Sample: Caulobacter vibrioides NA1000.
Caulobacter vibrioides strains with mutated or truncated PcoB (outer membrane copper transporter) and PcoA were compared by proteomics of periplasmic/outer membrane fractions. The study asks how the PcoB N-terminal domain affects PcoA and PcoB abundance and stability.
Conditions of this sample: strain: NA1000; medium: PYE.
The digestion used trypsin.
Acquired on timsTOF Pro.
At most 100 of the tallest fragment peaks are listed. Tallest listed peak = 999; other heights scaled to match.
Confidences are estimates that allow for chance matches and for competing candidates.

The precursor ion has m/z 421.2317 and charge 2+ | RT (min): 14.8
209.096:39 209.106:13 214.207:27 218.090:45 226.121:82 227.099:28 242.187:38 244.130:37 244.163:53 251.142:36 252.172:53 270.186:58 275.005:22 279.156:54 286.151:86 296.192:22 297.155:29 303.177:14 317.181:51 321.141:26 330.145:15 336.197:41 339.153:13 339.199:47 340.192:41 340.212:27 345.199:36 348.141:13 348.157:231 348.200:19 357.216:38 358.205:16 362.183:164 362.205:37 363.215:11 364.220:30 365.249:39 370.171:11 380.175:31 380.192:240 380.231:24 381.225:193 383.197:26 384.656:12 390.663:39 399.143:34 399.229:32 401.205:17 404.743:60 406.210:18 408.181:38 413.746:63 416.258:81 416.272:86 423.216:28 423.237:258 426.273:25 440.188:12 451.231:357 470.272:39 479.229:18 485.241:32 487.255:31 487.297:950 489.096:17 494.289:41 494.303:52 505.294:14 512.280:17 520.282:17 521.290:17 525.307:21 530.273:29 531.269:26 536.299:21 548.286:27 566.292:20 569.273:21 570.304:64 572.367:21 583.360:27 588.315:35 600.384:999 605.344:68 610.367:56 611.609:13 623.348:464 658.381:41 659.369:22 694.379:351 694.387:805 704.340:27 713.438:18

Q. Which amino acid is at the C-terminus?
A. Lysine, symbol K.

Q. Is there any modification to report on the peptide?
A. No, nothing to report.

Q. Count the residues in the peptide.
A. Length: 7 residues.

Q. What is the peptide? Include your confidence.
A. {"FAEIHPK": "95%"}

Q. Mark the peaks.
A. 244.16 [y2], 303.18 [y5-H2O^2], 330.15 [b3-H2O], 348.16 [b3], 348.20 [int(IHP)], 362.18 [int(EIH-H2O)], 363.22 [y3-H2O], 380.19 [int(EIH)], 381.23 [y3], 451.23 [int(AEIH)], 494.30 [y4], 605.34 [y5-H2O], 623.35 [y5], 694.39 [y6]

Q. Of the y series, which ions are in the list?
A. y2, y3, y4, y5 and y6.

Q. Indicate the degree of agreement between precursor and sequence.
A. The deviation from the calculated m/z of 421.2320 is -0.6 ppm.